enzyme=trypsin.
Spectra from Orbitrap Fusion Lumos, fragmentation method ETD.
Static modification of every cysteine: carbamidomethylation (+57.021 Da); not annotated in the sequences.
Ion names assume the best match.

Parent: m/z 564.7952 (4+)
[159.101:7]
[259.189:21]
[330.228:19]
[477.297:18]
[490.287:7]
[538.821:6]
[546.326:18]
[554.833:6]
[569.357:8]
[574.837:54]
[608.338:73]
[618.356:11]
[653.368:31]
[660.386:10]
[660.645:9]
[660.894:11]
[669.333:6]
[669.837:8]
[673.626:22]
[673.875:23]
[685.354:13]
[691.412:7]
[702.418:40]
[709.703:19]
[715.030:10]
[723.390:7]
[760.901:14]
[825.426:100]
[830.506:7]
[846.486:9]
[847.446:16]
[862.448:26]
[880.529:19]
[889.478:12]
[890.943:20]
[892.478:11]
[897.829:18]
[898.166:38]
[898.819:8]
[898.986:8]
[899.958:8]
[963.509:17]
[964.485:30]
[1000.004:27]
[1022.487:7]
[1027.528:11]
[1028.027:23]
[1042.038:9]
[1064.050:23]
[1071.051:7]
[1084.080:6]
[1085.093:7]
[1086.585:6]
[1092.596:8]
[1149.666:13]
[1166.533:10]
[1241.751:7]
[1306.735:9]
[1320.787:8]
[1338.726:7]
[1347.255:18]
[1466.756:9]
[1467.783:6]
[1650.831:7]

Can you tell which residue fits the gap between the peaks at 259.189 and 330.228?
The peaks are 71.039 apart, matching alanine (A) with residue mass 71.037.

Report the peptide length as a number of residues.
19 residues in total.

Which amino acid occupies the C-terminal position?
K, lysine.

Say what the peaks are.
z2 at 259.189; z3 at 330.228; z4 at 477.297; z5 at 608.338; z9(2+) at 546.326; z10(2+) at 574.837; z11(2+) at 618.356; z15(2+) at 898.986; z17(2+) at 1027.528; z17(3+) at 685.354; z18(2+) at 1071.051; c6 at 702.418; c7 at 862.448; c8 at 1022.487; c10 at 1166.533; c13(2+) at 760.901; c14(2+) at 825.426; c15(2+) at 890.943; c16(2+) at 964.485; c17(2+) at 1000.004; c18(2+) at 1064.050; c18(3+) at 709.703; z17(2+) isotope at 1028.027

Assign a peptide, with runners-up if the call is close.
VSEQLKCCSGILKEMFAKK - almost certain

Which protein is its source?
Bromodomain-containing protein 4 (BRD4, O60885), residues 350 to 368.